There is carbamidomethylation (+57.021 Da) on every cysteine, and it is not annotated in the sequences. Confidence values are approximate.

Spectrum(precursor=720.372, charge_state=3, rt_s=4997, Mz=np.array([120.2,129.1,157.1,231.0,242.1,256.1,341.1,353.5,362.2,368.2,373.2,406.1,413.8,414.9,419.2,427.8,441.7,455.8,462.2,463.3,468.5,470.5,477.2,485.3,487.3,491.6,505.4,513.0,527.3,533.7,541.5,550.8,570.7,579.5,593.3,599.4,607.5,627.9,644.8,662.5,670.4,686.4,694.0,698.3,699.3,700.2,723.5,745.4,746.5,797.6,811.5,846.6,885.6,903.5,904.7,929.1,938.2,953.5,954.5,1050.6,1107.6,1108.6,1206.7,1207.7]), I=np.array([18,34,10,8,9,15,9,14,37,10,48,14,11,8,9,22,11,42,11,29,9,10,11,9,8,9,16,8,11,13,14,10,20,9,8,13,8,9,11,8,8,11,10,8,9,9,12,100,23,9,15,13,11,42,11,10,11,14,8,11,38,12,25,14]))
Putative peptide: (+43.01)-LKDVSHMVVGFGTPGEAMLK
Match confidence: favoured, 70%
Runners-up: LK(+43.01)DVSHMVVGFGTPGEAMLK, outside chance, 5%
Assignments (best match):
462.2,y4
745.4,y7
846.6,y8
903.5,y9
1050.6,y10
1107.6,y11
1206.7,y12
938.2,y18++
157.1,b1
723.5,b6
362.2,b6++
427.8,b7++
953.5,b8
129.1,a1 or y1-H2O
373.2,y3-H2O or y7++
120.2,immonium F
746.5,y7 iso1
954.5,b8 iso1
1108.6,y11 iso1
1207.7,y12 iso1

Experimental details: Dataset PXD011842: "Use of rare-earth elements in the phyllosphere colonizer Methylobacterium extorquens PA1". Sample species: Methylorubrum extorquens PA1. Conditions of this sample: strain: PA1; material: bacterial cells. The digesting enzyme was trypsin. How were the spectra acquired? On Orbitrap Fusion, using HCD. Fragment masses are of low resolution, good to about 0.5 m/z.